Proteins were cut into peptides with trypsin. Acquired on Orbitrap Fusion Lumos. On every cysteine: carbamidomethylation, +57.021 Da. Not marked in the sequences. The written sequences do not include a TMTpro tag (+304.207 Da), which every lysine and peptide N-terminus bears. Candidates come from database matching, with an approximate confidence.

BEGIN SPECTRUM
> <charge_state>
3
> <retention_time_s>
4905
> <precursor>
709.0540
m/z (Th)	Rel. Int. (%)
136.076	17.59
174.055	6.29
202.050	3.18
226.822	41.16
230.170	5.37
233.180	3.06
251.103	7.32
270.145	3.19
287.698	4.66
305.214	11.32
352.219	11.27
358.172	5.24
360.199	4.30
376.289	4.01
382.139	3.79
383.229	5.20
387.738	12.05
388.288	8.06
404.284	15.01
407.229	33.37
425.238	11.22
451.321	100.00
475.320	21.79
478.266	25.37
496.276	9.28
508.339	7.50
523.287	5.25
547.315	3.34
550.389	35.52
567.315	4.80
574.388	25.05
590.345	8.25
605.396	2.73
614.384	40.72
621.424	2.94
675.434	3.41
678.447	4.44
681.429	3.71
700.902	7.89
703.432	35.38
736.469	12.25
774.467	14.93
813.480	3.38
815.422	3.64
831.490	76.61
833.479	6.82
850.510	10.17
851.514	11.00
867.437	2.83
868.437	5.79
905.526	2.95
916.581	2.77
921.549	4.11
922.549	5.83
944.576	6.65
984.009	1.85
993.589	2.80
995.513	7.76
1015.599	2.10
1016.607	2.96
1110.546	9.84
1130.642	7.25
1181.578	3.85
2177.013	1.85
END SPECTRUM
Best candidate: VAVEAGIADYW(+31.99)YK, probability 90%
Modifications: dioxidation on W11
Chemical formula: C87[13C]14H151N17[15N]4O28
Mass error: +0.6 ppm
Order taken from the database: Y10-W11
Peak annotations:
136.076: Imm-Y
305.214: whole tag
376.289: a(1)
382.139: YW(+31.99) internal
404.284: b(1)
451.321: y(1)
475.320: b(2)
574.388: b(3)
614.384: y(2)
675.434: a(4)
703.432: b(4)
774.467: b(5)
813.480: b(6)-H2O
815.422: y(3)-NH3
831.490: b(6)
916.581: a(7)
944.576: b(7)
995.513: y(4)
1110.546: y(5)
1130.642: b(9)
1181.578: y(6)